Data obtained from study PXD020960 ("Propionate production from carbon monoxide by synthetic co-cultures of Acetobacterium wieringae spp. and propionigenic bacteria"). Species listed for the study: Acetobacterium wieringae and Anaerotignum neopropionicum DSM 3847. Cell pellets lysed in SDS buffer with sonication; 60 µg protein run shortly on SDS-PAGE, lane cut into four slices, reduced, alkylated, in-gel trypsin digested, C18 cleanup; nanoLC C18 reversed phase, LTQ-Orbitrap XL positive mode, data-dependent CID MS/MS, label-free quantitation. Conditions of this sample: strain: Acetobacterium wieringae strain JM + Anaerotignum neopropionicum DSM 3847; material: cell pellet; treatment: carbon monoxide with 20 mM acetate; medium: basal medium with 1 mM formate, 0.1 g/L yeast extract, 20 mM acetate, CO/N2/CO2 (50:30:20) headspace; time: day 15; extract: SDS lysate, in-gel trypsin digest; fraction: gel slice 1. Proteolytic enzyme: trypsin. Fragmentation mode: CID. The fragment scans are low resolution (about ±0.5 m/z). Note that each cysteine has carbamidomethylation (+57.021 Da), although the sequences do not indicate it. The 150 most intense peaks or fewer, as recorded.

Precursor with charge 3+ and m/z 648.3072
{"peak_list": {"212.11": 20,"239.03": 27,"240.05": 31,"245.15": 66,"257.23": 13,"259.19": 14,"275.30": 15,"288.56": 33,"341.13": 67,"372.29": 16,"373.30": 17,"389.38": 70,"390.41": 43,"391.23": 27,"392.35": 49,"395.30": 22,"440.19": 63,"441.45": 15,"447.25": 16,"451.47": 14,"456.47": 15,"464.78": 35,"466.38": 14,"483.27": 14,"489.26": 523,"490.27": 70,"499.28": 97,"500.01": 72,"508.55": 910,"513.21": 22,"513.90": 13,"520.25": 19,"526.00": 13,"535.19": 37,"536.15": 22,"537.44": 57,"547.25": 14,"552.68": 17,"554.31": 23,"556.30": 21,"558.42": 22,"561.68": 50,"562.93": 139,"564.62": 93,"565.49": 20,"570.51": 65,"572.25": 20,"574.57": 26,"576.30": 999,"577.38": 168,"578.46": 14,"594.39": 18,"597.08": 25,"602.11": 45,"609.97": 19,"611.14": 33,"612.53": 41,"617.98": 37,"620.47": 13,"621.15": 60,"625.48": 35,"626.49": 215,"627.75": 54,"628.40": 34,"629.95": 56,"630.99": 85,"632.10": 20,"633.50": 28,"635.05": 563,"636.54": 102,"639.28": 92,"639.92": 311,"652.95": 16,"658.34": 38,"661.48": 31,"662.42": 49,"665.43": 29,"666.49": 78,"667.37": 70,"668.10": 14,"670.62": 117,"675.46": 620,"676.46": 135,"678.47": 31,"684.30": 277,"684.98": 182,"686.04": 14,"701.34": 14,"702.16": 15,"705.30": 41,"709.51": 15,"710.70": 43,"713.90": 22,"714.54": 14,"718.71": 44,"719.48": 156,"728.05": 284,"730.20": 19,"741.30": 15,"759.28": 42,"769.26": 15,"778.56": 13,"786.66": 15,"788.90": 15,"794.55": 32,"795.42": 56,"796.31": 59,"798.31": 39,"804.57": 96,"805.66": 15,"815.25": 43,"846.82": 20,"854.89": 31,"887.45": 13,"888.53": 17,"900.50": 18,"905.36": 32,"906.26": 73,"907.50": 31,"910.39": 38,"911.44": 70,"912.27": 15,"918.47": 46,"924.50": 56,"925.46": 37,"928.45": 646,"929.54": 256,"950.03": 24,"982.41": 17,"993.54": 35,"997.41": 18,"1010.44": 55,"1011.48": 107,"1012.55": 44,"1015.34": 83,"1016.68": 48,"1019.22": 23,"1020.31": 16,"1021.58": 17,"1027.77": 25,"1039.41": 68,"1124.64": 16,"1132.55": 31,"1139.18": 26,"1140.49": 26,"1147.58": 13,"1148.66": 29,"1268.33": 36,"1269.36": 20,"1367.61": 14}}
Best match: FSISHENLPNEVSPGCR (confidence 99%)
Elemental formula: C82H127N25O28S | Monoisotopic mass: 1941.9003 Da | Intensity explained: 54% | Cleavages seen: 7 of 16 | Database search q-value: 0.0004 | Measured neutral mass: 1941.900 Da
Annotated peaks: y3 at 392.35; b8 2+ at 464.78; y4 at 489.26; y4 iso1 at 490.27; y9-H2O 2+ at 499.28; y9 2+ at 508.55; b5-H2O at 554.31; y10 2+ or y15-H2O 3+ at 564.62; y5 at 576.30; y5 iso1 at 577.38; b11 2+ at 635.05; y6 at 675.46; y6 iso1 at 676.46; b12 2+ at 684.30; b13 2+ at 728.05; y7 at 804.57; y7 iso1 at 805.66; y8 at 918.47; b8 at 928.45; b8 iso1 at 929.54; y9 at 1015.34